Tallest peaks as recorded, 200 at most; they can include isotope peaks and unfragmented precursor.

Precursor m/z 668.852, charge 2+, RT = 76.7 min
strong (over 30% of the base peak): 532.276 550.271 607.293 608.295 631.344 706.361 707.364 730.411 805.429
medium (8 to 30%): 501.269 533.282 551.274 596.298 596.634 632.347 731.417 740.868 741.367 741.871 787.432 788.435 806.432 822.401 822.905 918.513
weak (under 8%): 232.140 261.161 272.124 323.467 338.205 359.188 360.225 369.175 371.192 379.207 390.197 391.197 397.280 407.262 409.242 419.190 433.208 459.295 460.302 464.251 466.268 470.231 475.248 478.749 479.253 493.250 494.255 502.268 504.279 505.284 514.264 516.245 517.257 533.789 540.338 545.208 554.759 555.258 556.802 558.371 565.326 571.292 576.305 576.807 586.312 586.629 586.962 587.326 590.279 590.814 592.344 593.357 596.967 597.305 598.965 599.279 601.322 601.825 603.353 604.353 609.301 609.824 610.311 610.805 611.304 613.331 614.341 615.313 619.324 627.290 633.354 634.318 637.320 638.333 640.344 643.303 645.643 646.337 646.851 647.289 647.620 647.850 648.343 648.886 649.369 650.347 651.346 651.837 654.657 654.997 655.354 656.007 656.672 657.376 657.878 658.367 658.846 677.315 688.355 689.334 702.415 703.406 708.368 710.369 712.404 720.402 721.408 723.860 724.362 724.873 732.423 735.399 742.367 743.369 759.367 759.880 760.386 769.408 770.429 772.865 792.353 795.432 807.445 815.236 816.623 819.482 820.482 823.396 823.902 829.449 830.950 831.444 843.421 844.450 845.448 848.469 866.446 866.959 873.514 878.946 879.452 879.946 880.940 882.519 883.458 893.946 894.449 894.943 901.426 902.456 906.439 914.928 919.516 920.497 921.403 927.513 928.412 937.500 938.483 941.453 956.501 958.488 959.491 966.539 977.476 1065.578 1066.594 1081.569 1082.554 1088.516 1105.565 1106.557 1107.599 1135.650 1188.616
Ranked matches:
  VGDFLVVGGNFGR: 99%
Modified residues: none
Formula: C61H93N17O17
Calculated monoisotopic mass: 1335.6935 Da
Explained intensity: 63%
Bonds covered: 10 of 12
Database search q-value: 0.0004
Observed mass: 1335.689 Da
Order not fixed by the main ion series: G2-D3, G12-R13
Ions assigned: y6 at 607.293, y7 at 706.361, b6 at 631.344, b7 at 730.411, y8 at 805.429, b5 at 532.276, y7 13C at 707.364, y6 13C at 608.295, y5 at 550.271, b6 13C at 632.347, b7 13C at 731.417, b8 at 787.432, y8 13C at 806.432, b5 13C at 533.282, y5 13C at 551.274, b8 13C at 788.435, y9 at 918.513, y7 13C2 at 708.368, y4 at 493.250, y3 at 379.207, y9 13C at 919.516, b6-H2O at 613.331, y6 13C2 at 609.301, a5 at 504.279, b9 at 844.450, a7 at 702.415, a4 at 391.197, b11 at 1105.565, internal GDFL at 433.208, b7-H2O at 712.404, y12-NH3^2+ at 610.805, internal FLVV at 459.295, b10 at 958.488, y2 at 232.140, b6 13C2 at 633.354, b7 13C2 at 732.423, b4 at 419.190, b10 13C at 959.491, y10 at 1065.578, b3 at 272.124, y12-NH3^2+ 13C at 611.304, b9 13C at 845.448, b5-H2O at 514.264, a5 13C at 505.284, internal FLV at 360.225, y12^2+ at 619.324, internal FL at 261.161, y4 13C at 494.255, y7-NH3 at 689.334, internal FLVV 13C at 460.302

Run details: Protease: trypsin. Fragmentation was carried out by CID, with LTQ Orbitrap Velos as the instrument.